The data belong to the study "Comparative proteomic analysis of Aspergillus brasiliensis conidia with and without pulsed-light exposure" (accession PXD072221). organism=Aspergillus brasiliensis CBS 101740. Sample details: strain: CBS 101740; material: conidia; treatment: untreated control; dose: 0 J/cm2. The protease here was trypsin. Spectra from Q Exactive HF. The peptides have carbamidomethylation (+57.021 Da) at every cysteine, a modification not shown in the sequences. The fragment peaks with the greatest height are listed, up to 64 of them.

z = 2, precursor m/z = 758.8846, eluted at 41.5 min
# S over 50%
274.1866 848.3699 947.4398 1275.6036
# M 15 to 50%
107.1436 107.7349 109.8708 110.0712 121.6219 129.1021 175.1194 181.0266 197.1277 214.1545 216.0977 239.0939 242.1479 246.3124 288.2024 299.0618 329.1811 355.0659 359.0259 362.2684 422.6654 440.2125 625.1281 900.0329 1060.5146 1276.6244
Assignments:
* 175.1194 = y1
* 274.1866 = y2
* 848.3699 = y8
* 947.4398 = y9
* 1060.5146 = y10
* 1275.6036 = y12
* 242.1479 = b2
* 329.1811 = b3
* 440.2125 = b4-NH3
* 214.1545 = a2
* 216.0977 = internal SQ
Candidate: QISQLVGASEDDVR, 99%
Formula: C62H105N19O25
Calculated monoisotopic mass: 1515.7529 Da
Error: +1.2 ppm
Intensity explained: 50%
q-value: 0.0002
Organism: Aspergillus brasiliensis
Observed mass: 1515.755 Da